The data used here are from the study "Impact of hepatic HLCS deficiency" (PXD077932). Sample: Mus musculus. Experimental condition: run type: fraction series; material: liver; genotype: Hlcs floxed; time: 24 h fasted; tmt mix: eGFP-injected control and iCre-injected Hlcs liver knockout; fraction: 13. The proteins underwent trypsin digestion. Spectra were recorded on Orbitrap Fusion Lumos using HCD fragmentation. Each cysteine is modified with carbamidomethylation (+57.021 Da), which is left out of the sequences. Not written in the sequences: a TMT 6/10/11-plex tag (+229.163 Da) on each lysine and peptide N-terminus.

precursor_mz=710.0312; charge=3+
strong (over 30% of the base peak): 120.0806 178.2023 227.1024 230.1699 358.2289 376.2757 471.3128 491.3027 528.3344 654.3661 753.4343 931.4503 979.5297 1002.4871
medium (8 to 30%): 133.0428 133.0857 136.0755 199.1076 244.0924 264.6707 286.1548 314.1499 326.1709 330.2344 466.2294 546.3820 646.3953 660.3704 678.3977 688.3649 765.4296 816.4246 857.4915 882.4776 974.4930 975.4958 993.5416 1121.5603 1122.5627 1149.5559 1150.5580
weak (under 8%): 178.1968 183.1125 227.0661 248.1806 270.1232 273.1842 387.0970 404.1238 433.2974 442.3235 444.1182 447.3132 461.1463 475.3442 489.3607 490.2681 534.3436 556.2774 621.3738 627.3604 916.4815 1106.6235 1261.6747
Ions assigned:
y1+ +K	376.2757
y2+ +D	491.3027
y3+ +Y	654.3661
y4+ +V	753.4343
y5+ +E	882.4776
y6+ +P	979.5297
y6++	490.2681
b1+ +Q	358.2289
b2+ +L	471.3128
b3+ +G	528.3344
b4+ +C	688.3649
b5+ +Q	816.4246
b6+ +D	931.4503
b7+ +A	1002.4871
b8+ +F	1149.5559
a1+	330.2344
a4+	660.3704
a7+	974.4930
a8+	1121.5603
internal-PE-CO	199.1076
internal-PE	227.1024
internal-QD	244.0924
internal-PEV	326.1709
internal-CQD	404.1238
internal-GCQD	461.1463
F immonium	120.0806
C(cam) immonium	133.0428
Y immonium	136.0755
tag ion	230.1699
a8+ M+1	1122.5627
b8+ M+1	1150.5580
Proposed sequence: QLGCQDAFPEVYDK - 99%
Modifications: only the fixed ones | Chemical formula: C89[13C]8H148N20[15N]2O29S | Explained intensity: 75% | Backbone bonds with an ion: 13 of 13 | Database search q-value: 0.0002